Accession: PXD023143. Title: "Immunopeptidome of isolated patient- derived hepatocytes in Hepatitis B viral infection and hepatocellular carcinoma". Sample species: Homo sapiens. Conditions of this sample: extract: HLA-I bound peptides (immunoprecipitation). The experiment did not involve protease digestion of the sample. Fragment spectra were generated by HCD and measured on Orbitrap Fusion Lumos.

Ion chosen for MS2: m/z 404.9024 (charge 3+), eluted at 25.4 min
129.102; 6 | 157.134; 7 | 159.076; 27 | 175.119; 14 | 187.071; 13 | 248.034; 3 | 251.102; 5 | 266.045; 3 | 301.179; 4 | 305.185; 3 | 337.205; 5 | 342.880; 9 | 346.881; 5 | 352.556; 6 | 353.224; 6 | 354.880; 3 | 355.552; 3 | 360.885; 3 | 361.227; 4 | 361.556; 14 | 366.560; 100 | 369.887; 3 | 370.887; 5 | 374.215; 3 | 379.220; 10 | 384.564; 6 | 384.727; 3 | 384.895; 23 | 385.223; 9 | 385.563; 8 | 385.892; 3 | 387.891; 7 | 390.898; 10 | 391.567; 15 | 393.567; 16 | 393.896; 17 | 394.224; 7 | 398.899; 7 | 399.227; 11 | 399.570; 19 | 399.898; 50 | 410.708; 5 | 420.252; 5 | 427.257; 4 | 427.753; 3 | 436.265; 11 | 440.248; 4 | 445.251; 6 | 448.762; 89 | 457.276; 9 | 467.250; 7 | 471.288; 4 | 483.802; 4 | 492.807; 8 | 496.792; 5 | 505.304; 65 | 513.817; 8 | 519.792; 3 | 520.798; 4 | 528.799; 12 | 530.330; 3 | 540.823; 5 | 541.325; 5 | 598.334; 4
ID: DALGVRRAAQR, 75%; or DAIGVRRAAQR, 25%
The I/L forms fit the peaks equally well.
Precursor neutral mass: 1211.685 Da
Ions assigned (first sequence): a2 (159.076) | y1 (175.119) | b2 (187.071) | y5²⁺ (301.179) | y8³⁺ (305.185) | y9³⁺ (342.880) | y10³⁺ (366.560) | y3 (374.215) | b7²⁺ (384.727) | parent-H2O³⁺ (398.899) | parent-NH3³⁺ (399.227) | y4 (445.251) | y8-NH3²⁺ (448.762) | y8²⁺ (457.276) | y9-NH3²⁺ (505.304) | y9²⁺ (513.817) | b10²⁺ (519.792) | y10-NH3²⁺ (540.823) | y10-NH3²⁺ M+1 (541.325)